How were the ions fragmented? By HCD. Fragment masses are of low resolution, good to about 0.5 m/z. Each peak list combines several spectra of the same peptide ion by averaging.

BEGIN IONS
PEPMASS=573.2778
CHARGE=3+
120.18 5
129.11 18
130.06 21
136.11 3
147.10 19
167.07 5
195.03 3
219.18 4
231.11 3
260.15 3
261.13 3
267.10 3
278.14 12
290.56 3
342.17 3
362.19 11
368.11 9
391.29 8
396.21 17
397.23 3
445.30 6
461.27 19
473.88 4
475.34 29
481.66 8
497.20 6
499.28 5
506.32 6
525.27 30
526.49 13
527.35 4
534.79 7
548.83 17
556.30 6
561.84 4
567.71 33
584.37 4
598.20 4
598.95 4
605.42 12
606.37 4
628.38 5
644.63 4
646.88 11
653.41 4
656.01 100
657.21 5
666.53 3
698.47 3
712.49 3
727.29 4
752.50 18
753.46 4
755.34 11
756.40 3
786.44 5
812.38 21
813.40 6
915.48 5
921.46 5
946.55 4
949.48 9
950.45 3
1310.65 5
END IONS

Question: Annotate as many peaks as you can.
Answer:
* 120.18 = immonium F
* 129.11 = y1-H2O
* 130.06 = y1-NH3
* 147.10 = y1
* 260.15 = y2-H2O
* 278.14 = y2
* 391.29 = y3
* 396.21 = b3-NH3
* 397.23 = b3-NH3 isotope
* 445.30 = y7^2
* 473.88 = y8^2
* 506.32 = y4
* 525.27 = b4-NH3
* 567.71 = p-H2O^3
* 605.42 = y5
* 606.37 = y5 isotope
* 653.41 = y11^2
* 752.50 = y6
* 753.46 = y6 isotope
* 755.34 = b6-NH3
* 756.40 = b6-NH3 isotope
* 812.38 = b7-NH3
* 813.40 = b7-NH3 isotope
* 946.55 = y8
* 949.48 = b8-NH3
* 950.45 = b8-NH3 isotope
* 1310.65 = b11-NH3

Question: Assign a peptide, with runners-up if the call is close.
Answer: QFHEMVGHFVDIMK
How sure: almost certain

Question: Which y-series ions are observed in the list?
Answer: y1, y2, y3, y4, y5, y6, y7, y8 and y11.

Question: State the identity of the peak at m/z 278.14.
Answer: The annotation at m/z 278.14 is y2, which stands for the last 2 residues (MK), charge 1+.